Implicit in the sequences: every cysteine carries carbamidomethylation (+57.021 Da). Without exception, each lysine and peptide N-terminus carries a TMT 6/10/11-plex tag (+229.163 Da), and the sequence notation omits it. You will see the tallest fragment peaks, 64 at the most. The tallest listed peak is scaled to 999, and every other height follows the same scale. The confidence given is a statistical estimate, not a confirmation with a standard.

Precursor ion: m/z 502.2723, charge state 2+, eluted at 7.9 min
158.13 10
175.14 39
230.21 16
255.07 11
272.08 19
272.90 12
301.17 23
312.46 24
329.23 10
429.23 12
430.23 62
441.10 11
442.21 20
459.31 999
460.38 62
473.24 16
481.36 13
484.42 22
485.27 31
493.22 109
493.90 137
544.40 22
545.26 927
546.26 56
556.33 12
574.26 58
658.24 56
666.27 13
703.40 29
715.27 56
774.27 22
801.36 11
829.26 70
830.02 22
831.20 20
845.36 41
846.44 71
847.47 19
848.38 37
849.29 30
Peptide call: AEDLGNR [0.99]
Monoisotopic mass: 1002.5297 Da
Error: +0.3 ppm
Backbone bonds with an ion: 6 of 6
Protein: Focadhesin (Focad, A2AKG8)
Fragment matches: 175.14 y1; 459.31 y4; 574.26 y5; 703.40 y6; 301.17 b1; 430.23 b2; 545.26 b3; 658.24 b4; 715.27 b5; 829.26 b6; 493.22 precursor-H2O++; 460.38 y4 13C; 546.26 b3 13C

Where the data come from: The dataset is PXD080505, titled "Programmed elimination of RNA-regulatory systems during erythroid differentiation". Species listed for the study: Homo sapiens and Mus musculus. Sorted reticulocytes lysed in urea, reduced/alkylated, chloroform-methanol precipitated, Trypsin/LysC digested, TMT labeled, pooled, basic pH reversed-phase fractionated (12 fractions), nanoLC on Accucore C18, Orbitrap Lumos/Ascend with FAIMS in SPS-MS3 mode. Sample conditions: material: sorted blood reticulocytes; method: TMT multiplexed, SPS-MS3 with FAIMS; fraction: BPRP fraction 05. For digestion, trypsin was used. Fragmentation was carried out by CID. Fragment m/z values are accurate only to about 0.5.